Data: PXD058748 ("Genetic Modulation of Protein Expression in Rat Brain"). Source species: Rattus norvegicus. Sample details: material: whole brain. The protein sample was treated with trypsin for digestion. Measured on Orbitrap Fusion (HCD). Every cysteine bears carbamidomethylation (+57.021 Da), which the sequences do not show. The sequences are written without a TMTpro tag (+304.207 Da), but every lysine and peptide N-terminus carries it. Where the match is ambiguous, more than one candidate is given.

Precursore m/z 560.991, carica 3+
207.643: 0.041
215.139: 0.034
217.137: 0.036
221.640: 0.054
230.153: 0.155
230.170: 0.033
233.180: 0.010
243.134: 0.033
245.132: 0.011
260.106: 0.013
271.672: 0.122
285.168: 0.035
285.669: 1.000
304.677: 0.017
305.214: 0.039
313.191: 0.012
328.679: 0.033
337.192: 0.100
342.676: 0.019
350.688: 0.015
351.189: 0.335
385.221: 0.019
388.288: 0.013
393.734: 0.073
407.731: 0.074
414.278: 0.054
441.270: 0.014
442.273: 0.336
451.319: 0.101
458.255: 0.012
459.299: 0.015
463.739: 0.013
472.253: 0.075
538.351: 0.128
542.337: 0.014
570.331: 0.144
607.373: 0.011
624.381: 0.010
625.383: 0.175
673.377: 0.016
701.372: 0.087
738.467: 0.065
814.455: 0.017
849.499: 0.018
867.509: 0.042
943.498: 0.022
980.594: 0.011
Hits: {"HQMLEMRK": 0.95}
Modified residues: only the fixed ones
Theoretical neutral mass: 1679.9460 Da
Bonds covered: 6 of 7
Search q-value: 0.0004
Taxon: Rattus norvegicus
Observed mass: 1679.951 Da
Order not shown by the fragments: M6-R7
Fragment assignments:
215.139	internal LE-28
217.137	internal ML-28
221.640	b1^2
243.134	internal LE
245.132	internal ML
260.106	internal QM
285.669	b2^2
305.214	tag ion
342.676	b3-17^2
351.189	b3^2
407.731	b4^2
414.278	a1
442.273	b1
451.319	y1
463.739	b5-17^2
472.253	b5^2
542.337	a2
570.331	b2
673.377	a3
701.372	b3
738.467	y3
814.455	b4
849.499	y4-18
867.509	y4
943.498	b5
980.594	y5